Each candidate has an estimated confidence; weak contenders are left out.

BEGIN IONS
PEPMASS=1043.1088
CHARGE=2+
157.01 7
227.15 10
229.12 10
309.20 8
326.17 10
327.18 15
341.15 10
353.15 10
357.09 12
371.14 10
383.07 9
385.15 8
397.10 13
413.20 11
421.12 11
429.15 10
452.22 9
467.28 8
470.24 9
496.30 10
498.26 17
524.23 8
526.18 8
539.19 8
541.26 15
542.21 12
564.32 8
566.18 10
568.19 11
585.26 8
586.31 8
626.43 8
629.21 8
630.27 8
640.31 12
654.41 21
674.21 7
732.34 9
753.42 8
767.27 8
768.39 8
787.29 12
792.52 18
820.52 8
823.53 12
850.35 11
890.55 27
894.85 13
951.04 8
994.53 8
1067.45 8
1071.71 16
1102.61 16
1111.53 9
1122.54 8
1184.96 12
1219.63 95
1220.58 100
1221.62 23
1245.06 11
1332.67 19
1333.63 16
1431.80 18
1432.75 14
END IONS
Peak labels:
498.26,y4+
823.53,y7+ +PVE
1122.54,y10+ +NGQ
1219.63,y11+ +P
1332.67,y12+ +I
1431.80,y13+ +V
951.04,y17++
413.20,b4+
541.26,b5+ +Q
654.41,b6+ +I
753.42,b7+ +V
524.23,b5-NH3+
626.43,a6+
1333.63,y12+ iso1
1432.75,y13+ iso1
Top hit: LAVEQIVIPNGQPVELLPR
Reliability: near certain
Mods: none
Explained intensity: 31%
Cleavages seen: 9 of 18
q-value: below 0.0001
Organism: Trichodesmium erythraeum
Residues whose order the peaks leave open: L1-A2, V3-E4, N10-Q12, P13-E15, L16-R19

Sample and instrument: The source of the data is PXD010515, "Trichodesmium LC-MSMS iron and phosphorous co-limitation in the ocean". Organism: Trichodesmium erythraeum IMS101. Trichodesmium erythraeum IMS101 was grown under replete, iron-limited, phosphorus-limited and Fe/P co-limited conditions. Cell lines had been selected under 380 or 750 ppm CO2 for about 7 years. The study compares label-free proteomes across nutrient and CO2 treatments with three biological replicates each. The sample: strain: IMS101. Peptides were produced with trypsin as the protease. The instrument was Orbitrap Fusion. MS2 resolution: low (0.5 m/z tolerance).